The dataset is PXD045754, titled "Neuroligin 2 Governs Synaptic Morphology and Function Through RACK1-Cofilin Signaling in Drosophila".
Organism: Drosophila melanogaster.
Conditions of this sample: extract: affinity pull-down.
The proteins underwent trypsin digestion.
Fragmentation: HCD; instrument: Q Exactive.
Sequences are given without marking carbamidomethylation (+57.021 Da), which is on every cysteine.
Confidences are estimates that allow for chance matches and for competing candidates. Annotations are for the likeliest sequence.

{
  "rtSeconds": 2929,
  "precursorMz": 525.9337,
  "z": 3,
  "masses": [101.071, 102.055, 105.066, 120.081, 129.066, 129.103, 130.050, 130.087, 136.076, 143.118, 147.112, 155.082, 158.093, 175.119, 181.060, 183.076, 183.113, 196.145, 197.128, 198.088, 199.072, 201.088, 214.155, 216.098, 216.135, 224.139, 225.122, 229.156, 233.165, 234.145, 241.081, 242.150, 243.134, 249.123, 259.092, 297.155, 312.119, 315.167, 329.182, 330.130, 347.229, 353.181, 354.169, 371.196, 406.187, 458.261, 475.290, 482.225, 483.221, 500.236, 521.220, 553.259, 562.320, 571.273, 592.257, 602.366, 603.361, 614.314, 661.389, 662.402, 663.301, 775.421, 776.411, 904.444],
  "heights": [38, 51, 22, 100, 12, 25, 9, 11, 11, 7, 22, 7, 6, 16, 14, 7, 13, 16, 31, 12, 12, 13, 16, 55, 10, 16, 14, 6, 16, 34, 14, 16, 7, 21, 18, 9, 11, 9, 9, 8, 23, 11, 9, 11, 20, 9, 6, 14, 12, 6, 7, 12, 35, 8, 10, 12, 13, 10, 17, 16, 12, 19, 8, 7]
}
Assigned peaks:
101.071: a1
102.055: imm. E
129.103: y1-H2O
130.087: y1-NH3
147.112: y1
214.155: a2
216.135: y2-H2O
224.139: b2-H2O
225.122: b2-NH3
234.145: y2
242.150: b2
297.155: int SQV-H2O
312.119: int EEA-H2O
315.167: int SQV
329.182: int SQL
330.130: int EEA
347.229: y3
353.181: b3-H2O
354.169: b3-NH3
371.196: b3
458.261: y4-NH3
475.290: y4
482.225: b4-H2O
500.236: b4
553.259: b5-H2O
562.320: y5
571.273: b5
661.389: y6
Possible identities: {"QLEEAESQVSQLSK": "99%"}
Chemical formula: C65H110N18O27
Intensity explained: 44%
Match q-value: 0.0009
Measured neutral mass: 1574.779 Da